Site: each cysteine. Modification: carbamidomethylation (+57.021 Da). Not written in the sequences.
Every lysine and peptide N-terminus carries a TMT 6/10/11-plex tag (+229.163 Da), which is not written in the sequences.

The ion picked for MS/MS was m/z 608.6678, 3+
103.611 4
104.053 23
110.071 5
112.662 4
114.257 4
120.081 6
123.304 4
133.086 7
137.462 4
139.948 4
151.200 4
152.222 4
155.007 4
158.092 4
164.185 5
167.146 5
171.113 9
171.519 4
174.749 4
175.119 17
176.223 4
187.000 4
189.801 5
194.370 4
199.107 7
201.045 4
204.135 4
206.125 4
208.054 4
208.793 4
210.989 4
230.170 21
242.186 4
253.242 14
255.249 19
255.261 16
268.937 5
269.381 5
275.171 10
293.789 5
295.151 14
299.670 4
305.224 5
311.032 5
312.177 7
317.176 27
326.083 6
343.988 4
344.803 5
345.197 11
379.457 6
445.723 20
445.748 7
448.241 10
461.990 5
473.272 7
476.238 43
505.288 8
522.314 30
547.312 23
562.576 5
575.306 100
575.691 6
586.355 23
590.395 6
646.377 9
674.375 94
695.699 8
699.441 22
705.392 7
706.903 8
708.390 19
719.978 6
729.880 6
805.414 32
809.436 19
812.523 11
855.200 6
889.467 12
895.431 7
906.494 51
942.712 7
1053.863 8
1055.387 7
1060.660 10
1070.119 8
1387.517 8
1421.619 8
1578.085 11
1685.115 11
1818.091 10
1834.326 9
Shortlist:
1) DMVVMIPTWPLHR - 99%
Mods: only the fixed ones
Molecular formula: C81[13C]4H135N20[15N]O19S2
Theoretical neutral mass: 1822.9789 Da
Precursor error: +1.5 ppm
Intensity explained: 53%
Organism: Cyprinodon variegatus
Peak labels:
m/z 104.05: imm M
m/z 110.07: imm H
m/z 158.09: y1-NH3
m/z 171.11: internal PT-CO
m/z 175.12: y1
m/z 199.11: internal PT
m/z 230.17: tag ion
m/z 295.15: y2-NH3
m/z 312.18: y2
m/z 345.20: b1
m/z 448.24: a2
m/z 476.24: b2
m/z 505.29: y4-NH3
m/z 522.31: y4
m/z 547.31: a3
m/z 575.31: b3
m/z 646.38: a4
m/z 674.38: b4
m/z 708.39: y5
m/z 805.41: b5
m/z 809.44: y6
m/z 889.47: y7-NH3
m/z 906.49: y7

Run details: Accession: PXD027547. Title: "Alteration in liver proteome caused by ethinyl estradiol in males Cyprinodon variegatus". Sample from Cyprinodon variegatus. Sample conditions: run type: fraction series; material: liver; sex: male; TMT mix: 5 ethinyl estradiol 100 ng/L pools and 5 solvent control (DMSO) pools; time: 7 days exposure. enzyme=trypsin. The instrument in this experiment was LTQ Orbitrap Elite.